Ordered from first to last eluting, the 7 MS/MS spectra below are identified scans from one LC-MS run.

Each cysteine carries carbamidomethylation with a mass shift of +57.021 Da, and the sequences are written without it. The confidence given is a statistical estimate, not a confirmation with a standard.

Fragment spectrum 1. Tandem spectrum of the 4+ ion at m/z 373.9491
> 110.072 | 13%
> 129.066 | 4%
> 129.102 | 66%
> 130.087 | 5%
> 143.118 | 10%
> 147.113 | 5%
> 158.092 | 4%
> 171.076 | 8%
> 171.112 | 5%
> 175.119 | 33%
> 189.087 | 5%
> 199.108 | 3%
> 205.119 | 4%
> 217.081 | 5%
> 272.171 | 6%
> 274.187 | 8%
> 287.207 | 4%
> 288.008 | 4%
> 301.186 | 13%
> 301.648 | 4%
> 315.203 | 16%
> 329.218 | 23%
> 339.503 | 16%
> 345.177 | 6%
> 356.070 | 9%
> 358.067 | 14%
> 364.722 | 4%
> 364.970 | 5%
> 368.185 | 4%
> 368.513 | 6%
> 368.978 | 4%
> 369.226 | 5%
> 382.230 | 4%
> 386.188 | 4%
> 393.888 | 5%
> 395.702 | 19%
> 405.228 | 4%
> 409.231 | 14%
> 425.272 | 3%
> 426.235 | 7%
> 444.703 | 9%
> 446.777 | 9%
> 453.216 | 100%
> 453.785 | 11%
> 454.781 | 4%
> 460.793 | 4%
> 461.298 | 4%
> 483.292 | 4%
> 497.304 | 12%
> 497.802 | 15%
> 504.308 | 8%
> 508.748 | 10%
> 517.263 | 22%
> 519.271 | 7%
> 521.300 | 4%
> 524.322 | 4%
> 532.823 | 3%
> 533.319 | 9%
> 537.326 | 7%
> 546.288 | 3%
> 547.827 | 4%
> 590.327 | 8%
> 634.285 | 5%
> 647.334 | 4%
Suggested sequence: TDPPKAHVTHHPR
Probability correct: 0.85
Competing matches: SEPPKAHVTHHPR (confidence 0.15)
The fragments do not clearly separate these candidates.
Elemental formula: C65H101N23O18 | Precursor error: -1.5 ppm | Residues the ladder does not order: T1-D2, P4-V8
Assigned peaks, assuming the first:
y1: 175.119
y3: 409.231
imm H: 110.072
y10²⁺: 590.327
y11³⁺: 426.235
y2: 272.171
y10³⁺: 393.888
a2: 189.087
b2: 217.081
y3²⁺: 205.119
y5: 647.334
y1-NH3: 158.092
y4: 546.288

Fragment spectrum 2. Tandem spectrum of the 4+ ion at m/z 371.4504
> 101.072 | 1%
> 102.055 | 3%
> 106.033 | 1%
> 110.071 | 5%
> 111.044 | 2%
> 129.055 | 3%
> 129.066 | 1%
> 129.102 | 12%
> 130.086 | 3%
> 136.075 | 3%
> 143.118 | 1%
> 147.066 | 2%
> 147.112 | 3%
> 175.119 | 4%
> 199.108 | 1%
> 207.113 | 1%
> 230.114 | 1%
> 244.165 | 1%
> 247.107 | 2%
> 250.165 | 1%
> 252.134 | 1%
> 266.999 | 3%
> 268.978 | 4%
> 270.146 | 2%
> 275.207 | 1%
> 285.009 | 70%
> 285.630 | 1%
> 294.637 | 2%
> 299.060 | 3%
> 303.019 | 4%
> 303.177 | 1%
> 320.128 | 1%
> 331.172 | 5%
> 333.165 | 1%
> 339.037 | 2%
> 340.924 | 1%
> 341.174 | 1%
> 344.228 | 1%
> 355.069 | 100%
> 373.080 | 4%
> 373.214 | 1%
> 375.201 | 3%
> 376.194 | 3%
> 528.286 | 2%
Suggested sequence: RSSPPGHYTQKPK
Probability correct: 0.90
Elemental formula: C65H103N21O19 | Precursor error: -1.0 ppm | Residues the ladder does not order: R1-S3, P5-K11
Assigned peaks:
y1-H2O: 129.102
b3: 331.172
imm H: 110.071
y1: 147.112
imm Y: 136.075
y1-NH3: 130.086
y9²⁺: 528.286
imm Q: 101.072
y2: 244.165
a3: 303.177

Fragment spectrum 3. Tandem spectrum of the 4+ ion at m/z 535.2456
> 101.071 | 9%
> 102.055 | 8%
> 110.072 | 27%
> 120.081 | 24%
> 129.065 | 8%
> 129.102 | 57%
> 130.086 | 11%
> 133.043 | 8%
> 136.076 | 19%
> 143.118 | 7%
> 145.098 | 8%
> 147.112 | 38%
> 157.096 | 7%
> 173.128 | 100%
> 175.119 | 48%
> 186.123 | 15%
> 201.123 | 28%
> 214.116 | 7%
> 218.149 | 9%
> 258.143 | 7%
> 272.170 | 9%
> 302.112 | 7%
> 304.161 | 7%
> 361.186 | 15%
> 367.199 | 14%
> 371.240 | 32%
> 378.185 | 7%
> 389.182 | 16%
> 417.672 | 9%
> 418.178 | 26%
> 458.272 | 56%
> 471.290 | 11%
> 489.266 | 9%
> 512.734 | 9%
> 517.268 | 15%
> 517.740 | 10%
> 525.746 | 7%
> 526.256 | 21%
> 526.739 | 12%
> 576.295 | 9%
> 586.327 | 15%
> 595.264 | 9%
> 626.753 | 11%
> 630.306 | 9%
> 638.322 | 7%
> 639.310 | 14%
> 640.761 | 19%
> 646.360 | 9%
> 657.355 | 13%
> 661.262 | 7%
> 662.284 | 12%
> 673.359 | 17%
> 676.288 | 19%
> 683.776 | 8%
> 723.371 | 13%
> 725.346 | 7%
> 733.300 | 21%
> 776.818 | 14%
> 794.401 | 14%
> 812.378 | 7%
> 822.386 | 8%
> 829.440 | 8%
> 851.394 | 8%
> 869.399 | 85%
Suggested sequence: VNCDHGPRPSCANSQSPVR
Probability correct: 0.90
Elemental formula: C84H136N32O30S2 | Precursor error: -0.4 ppm | Residues the ladder does not order: V1-N2, C3-C11, P17-V18
Assigned peaks:
y4: 458.272
y1: 175.119
y3: 371.240
imm H: 110.072
b13²⁺: 733.300
b11²⁺: 640.761
b12²⁺: 676.288
y6: 673.359
y3²⁺: 186.123
y5: 586.327
b14²⁺: 776.818
imm Q: 101.071
imm C(cam): 133.043
b2: 214.116
Likely also present: SLGSSQEYAK/2 at m/z 535.26, with y1 147.112, b2 201.123, y2 218.149, b3 258.143, y6 725.346, y7 812.378, y8 869.399

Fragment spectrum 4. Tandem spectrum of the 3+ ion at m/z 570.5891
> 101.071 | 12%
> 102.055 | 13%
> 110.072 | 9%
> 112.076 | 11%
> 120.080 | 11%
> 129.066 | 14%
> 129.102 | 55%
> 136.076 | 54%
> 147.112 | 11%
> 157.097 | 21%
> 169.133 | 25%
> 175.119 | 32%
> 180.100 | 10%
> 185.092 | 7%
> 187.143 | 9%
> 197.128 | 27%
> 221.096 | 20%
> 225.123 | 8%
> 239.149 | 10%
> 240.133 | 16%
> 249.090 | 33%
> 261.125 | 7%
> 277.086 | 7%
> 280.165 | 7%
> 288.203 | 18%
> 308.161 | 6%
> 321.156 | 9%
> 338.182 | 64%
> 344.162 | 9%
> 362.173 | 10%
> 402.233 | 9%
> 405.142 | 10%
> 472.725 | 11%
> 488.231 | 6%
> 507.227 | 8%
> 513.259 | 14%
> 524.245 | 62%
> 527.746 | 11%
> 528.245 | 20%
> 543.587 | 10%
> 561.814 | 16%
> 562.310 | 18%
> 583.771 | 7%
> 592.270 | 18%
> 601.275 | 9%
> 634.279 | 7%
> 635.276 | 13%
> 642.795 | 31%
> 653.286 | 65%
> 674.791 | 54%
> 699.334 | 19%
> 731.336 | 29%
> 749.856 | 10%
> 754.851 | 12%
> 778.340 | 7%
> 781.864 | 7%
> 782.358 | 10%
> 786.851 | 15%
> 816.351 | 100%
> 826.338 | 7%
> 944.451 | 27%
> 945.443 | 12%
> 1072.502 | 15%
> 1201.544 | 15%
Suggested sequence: M[+15.9949]TIM[+15.9949]EQKYEGEYR
Probability correct: 0.99
Elemental formula: C72H112N18O26S2 | Precursor error: +1.1 ppm | Residues the ladder does not order: G10-E11
Assigned peaks:
y6: 816.351
y5: 653.286
y2: 338.182
y4: 524.245
imm Y: 136.076
y10²⁺: 674.791
b2: 249.090
y1: 175.119
y10-CH4SO²⁺: 642.795
y11²⁺: 731.336
y7: 944.451
y8-NH3²⁺: 528.245
a2: 221.096
y11-CH4SO²⁺: 699.334
y9-H2O²⁺: 592.270
y9: 1201.544
y8: 1072.502
imm E: 102.055
y5-H2O: 635.276
imm Q: 101.071
y7²⁺: 472.725
y8-H2O²⁺: 527.746
int(M[+15.9949]EQ): 405.142
y12-CH4SO²⁺: 749.856
b3: 362.173
y2-NH3: 321.156
y9²⁺: 601.275
b3-H2O: 344.162
b2-CH4SO: 185.092
y12²⁺: 781.864
int(M[+15.9949]E): 277.086
int(IM[+15.9949]): 261.125

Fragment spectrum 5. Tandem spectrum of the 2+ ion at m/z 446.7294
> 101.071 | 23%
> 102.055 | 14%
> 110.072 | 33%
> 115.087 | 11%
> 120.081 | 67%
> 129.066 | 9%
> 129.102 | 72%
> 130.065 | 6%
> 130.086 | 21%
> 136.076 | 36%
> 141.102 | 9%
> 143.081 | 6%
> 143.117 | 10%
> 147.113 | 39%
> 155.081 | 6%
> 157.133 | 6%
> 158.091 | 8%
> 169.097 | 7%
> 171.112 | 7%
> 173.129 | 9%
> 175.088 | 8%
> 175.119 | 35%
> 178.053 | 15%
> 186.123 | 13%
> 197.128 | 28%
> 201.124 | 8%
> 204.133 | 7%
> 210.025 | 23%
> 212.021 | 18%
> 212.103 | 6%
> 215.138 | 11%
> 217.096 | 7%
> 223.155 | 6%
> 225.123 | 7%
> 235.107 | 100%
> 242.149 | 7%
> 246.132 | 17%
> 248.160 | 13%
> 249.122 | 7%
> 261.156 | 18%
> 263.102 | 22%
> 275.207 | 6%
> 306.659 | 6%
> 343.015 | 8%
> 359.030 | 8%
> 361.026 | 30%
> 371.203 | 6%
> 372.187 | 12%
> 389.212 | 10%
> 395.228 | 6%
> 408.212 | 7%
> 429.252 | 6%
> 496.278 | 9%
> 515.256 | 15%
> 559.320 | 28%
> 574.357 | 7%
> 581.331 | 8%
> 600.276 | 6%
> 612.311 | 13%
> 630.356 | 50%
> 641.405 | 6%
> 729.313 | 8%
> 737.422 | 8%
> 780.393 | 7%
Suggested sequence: DFAGIQGGK
Probability correct: 0.99
Elemental formula: C39H61N11O13 | Precursor error: -0.9 ppm | Residues the ladder does not order: D1-F2, G4-I5
Assigned peaks:
a2: 235.107
y1-H2O: 129.102
imm F: 120.081
y7: 630.356
y1: 147.113
y6: 559.320
imm Q: 101.071
b2: 263.102
y1-NH3: 130.086
y3: 261.156
y2-H2O: 186.123
y4-NH3: 372.187
y4: 389.212
b8-NH3: 729.313
int(AGI): 242.149
y2: 204.133
y4-H2O: 371.203

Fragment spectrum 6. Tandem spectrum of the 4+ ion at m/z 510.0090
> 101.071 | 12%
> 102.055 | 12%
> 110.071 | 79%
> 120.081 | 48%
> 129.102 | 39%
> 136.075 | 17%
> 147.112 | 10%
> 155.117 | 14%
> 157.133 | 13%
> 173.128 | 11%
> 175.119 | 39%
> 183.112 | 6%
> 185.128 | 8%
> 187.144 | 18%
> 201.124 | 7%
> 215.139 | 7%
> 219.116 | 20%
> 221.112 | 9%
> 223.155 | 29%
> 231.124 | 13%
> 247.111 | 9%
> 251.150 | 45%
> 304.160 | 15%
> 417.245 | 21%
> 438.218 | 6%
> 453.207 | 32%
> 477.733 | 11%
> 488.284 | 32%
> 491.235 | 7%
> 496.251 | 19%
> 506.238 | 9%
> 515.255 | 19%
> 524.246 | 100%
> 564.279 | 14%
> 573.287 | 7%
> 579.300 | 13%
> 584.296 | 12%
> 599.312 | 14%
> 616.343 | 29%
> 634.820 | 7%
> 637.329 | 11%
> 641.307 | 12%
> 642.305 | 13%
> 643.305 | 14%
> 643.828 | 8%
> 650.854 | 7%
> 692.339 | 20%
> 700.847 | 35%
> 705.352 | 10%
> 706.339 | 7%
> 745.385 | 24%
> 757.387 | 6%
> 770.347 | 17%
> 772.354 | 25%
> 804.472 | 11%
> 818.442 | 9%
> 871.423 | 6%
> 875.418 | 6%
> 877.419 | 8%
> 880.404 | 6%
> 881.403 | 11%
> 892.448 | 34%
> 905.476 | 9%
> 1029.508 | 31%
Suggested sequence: HLSDAINEKHFEQAIER
Probability correct: 0.99
Elemental formula: C88H137N27O29 | Precursor error: -0.3 ppm | Residues the ladder does not order: H1-L2, S3-D4
Assigned peaks:
b5: 524.246
imm H: 110.071
imm F: 120.081
b2: 251.150
y1: 175.119
y11²⁺: 700.847
y7: 892.448
y4: 488.284
b4: 453.207
y8: 1029.508
a2: 223.155
y5: 616.343
y6: 745.385
y3: 417.245
y11-NH3²⁺: 692.339
y8²⁺: 515.255
b9-NH3²⁺: 496.251
y2: 304.160
y5-NH3: 599.312
b10-H2O²⁺: 564.279
y9²⁺: 579.300
int(AI-CO): 157.133
imm Q: 101.071
imm E: 102.055
b6: 637.329
int(LS-CO): 173.128
b5-H2O: 506.238
int(AI): 185.128
y10²⁺: 643.828
y10-H2O²⁺: 634.820
int(LS): 201.124
b10²⁺: 573.287
y7-NH3: 875.418
y12²⁺: 757.387
b8: 880.404
int(LS-H2O): 183.112
y7-NH3²⁺: 438.218

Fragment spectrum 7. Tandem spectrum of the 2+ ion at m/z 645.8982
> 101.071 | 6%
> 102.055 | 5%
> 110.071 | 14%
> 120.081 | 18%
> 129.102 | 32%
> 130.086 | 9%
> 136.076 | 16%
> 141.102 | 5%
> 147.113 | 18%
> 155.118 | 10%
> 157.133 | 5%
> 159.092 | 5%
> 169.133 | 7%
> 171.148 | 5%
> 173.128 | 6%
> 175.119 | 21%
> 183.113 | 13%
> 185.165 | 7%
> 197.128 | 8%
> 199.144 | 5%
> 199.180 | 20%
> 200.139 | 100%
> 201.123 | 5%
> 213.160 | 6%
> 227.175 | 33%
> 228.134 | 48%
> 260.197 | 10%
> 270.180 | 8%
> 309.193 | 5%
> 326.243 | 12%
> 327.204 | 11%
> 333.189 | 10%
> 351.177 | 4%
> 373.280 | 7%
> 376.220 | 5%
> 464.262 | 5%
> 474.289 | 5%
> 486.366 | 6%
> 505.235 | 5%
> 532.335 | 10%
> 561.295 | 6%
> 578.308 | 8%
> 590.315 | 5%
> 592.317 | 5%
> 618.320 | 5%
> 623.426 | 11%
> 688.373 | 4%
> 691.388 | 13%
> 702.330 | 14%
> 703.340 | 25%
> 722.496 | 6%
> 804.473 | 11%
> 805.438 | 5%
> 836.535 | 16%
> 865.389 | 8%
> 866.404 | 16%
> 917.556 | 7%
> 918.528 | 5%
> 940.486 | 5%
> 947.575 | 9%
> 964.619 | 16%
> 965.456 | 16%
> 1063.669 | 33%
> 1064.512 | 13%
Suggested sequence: NIVQNVHILLK
Probability correct: 0.99
Elemental formula: C59H103N17O15 | Precursor error: -0.1 ppm | Residues the ladder does not order: N1-I2
Assigned peaks:
a2: 200.139
b2: 228.134
int(IL): 227.175
y9: 1063.669
y1-H2O: 129.102
int(IL-CO): 199.180
y1: 147.113
y7: 836.535
imm H: 110.071
b3: 327.204
y5: 623.426
y2: 260.197
y9²⁺: 532.335
y8-NH3: 947.575
y1-NH3: 130.086
y3: 373.280
int(IV-CO): 185.165
y6: 722.496
int(IV): 213.160
y4: 486.366
imm Q: 101.071
b8: 918.528
b7: 805.438
y8-NH3²⁺: 474.289
b3-H2O: 309.193
int(NVHI): 464.262
int(NVH): 351.177

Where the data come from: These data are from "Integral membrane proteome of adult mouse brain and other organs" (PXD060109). Derived from Mus musculus. Proteins were cut into peptides with trypsin.